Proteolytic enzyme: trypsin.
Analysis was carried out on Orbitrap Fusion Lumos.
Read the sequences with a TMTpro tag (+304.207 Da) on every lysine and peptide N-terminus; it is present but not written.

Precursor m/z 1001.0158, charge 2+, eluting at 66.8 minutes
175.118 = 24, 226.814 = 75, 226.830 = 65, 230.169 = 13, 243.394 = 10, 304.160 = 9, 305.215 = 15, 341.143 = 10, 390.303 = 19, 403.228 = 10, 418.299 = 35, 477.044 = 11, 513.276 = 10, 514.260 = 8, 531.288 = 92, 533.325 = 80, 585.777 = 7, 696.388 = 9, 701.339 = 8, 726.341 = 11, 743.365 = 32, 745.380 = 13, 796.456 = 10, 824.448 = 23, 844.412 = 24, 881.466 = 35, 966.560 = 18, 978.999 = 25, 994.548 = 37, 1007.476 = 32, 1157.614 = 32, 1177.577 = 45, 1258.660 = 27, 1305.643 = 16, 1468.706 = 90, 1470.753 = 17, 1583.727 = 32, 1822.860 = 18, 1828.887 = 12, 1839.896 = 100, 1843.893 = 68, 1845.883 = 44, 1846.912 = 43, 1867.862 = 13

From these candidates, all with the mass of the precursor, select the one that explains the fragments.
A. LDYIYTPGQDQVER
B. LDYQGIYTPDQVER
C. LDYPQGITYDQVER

B: LDYQGIYTPDQVER. b and y ions that find a matching peak: 11 for A, 20 for B and 11 for C.

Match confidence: 99%
Fragment ions:
175.118 → y1
304.160 → y2
305.215 → intact tag
341.143 → int(PDQ)
390.303 → a1
403.228 → y3
418.299 → b1
513.276 → y4-H2O
514.260 → y4-NH3
531.288 → y4
533.325 → b2
696.388 → b3
726.341 → y6-NH3
743.365 → y6
796.456 → a4
824.448 → b4
844.412 → y7
881.466 → b5
966.560 → a6
994.548 → b6
1007.476 → y8
1157.614 → b7
1177.577 → y10
1258.660 → b8
1305.643 → y11
1468.706 → y12
1470.753 → b10
1583.727 → y13